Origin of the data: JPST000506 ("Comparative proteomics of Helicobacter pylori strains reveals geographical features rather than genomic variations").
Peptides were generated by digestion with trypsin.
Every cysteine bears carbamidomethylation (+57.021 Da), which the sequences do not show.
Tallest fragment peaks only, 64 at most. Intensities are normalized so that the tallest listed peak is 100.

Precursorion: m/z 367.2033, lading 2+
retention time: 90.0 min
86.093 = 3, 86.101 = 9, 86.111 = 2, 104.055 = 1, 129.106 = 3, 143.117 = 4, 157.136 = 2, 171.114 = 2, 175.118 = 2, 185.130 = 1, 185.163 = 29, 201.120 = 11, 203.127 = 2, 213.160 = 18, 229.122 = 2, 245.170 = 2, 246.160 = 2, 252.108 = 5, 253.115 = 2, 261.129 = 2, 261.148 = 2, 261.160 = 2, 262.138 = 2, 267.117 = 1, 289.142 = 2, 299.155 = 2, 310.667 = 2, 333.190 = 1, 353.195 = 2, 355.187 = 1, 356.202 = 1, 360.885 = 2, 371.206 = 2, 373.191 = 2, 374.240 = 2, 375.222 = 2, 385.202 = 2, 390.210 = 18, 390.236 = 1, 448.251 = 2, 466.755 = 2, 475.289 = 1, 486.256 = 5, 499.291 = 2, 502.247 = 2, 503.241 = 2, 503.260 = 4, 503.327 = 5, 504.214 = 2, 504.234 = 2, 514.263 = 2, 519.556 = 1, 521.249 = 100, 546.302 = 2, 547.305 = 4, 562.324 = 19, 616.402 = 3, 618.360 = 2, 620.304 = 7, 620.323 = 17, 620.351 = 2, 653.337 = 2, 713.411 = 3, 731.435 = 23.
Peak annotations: 175.12 is y1 +R | 246.16 is y2 +A | 333.19 is y3 +S | 390.21 is y4 +G | 521.25 is y5 +M | 261.13 is y5(2+) | 620.32 is y6 +V | 310.67 is y6(2+) | 213.16 is b2 +IV | 503.24 is y5-18 | 504.21 is y5-17 | 185.16 is a2 | 104.06 is immonium M
Candidates, best first: {"IVMGSAR": "99%"}
Modified residues: none
Theoretical neutral mass: 732.3952 Da
Precursor error: -4.4 ppm
Organism: Helicobacter pylori